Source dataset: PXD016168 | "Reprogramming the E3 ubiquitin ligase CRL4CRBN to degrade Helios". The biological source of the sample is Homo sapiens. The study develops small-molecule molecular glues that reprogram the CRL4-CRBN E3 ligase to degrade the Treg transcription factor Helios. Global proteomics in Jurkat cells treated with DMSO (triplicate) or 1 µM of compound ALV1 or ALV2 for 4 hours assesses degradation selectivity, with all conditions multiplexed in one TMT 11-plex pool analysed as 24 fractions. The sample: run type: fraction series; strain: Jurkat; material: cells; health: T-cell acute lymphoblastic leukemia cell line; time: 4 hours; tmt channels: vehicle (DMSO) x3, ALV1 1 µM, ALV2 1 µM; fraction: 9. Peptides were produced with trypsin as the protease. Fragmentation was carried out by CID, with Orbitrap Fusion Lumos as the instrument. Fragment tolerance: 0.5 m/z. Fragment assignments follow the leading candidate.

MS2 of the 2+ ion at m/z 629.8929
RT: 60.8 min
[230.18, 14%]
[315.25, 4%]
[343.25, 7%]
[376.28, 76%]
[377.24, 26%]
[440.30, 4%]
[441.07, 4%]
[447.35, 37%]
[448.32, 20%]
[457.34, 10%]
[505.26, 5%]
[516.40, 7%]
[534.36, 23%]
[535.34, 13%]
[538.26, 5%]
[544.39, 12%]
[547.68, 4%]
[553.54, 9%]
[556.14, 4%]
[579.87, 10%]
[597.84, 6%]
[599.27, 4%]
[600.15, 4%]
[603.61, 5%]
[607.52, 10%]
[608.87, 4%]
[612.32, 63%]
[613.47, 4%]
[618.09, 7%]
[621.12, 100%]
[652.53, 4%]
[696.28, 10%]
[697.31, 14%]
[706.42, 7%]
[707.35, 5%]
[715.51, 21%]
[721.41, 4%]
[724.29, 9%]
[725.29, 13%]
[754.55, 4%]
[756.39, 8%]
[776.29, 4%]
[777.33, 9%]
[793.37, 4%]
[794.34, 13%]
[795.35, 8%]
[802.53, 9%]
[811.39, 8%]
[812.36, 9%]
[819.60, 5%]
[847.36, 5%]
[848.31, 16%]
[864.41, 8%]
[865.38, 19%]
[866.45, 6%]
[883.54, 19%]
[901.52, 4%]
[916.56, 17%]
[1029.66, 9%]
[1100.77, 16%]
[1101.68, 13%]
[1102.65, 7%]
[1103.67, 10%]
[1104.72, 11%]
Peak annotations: 376.28 [y1], 505.26 [y2], 715.51 [y4], 802.53 [y5], 916.56 [y6], 343.25 [b1], 457.34 [b2], 544.39 [b3], 754.55 [b5], 883.54 [b6], 440.30 [b2-NH3], 315.25 [a1], 516.40 [a3], 621.12 [parent-H2O 2+], 377.24 [y1 13C]
ID: [+229.1629]-LNSPLEK[+229.1629] 0.98
PTMs: a TMT 6/10/11-plex tag on the N-terminus and a TMT 6/10/11-plex tag on K7 | Chemical formula: C51[13C]8H101N11[15N]2O16 | Precursor mass error: +1.1 ppm | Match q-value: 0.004 | From protein: Fanconi anemia group J protein (BRIP1, Q9BX63) | Neutral mass: 1257.771 Da | Order not fixed by the main ion series: P4-L5